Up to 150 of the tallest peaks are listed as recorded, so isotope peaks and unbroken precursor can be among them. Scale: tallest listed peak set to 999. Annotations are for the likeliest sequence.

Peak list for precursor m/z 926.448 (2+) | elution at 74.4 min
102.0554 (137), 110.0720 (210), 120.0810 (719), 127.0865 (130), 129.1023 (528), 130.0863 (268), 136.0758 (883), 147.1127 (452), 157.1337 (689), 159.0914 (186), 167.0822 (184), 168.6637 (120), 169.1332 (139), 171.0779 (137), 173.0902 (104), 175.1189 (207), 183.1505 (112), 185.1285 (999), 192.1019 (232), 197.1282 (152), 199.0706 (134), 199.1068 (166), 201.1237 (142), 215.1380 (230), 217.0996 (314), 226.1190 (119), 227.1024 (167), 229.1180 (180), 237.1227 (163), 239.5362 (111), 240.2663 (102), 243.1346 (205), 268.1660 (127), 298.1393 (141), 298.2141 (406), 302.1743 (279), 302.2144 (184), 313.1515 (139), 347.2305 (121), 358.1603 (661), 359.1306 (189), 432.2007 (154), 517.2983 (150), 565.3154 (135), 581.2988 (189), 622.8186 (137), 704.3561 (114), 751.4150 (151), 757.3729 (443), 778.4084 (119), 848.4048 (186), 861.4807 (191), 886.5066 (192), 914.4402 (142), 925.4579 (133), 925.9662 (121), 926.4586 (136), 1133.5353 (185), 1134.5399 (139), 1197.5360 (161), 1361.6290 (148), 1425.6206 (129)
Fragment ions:
| m/z | ion |
|---|---|
| 102.0554 | imm E |
| 129.1023 | y1-18 |
| 130.0863 | y1-17 |
| 147.1127 | y1 |
| 157.1337 | a2 |
| 185.1285 | b2 |
| 298.2141 | b3 |
| 347.2305 | y3 |
| 358.1603 | int. LED |
| 517.2983 | y5-64 |
| 581.2988 | y5 |
| 751.4150 | y7 |
| 926.4586 | p^2+ |
| 1133.5353 | y11-64 |
| 1134.5399 | y11-64 M+1 |
| 1197.5360 | y11 |
Proposed peptides:
1. ALLEDLSDEDAVM(+15.99)SSLK (secure)
Calculated monoisotopic mass: 1850.8819 Da
Intensity explained: 38%
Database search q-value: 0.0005
From protein: F-actin-capping protein subunit alpha (PTTT1_LOCUS38054, A0A8J9SSG8)
Position in protein: 174-190
Taxon: Phaeodactylum tricornutum
Precursor neutral mass: 1850.881 Da

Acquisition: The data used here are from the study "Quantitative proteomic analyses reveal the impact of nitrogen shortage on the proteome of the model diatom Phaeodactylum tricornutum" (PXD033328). The biological source of the sample is Phaeodactylum tricornutum. Recorded for this sample: strain: Pt1 CCMP2561; material: cells; time: 7 days. Digestion: trypsin. Spectra were acquired by HCD fragmentation; the instrument was Q Exactive HF.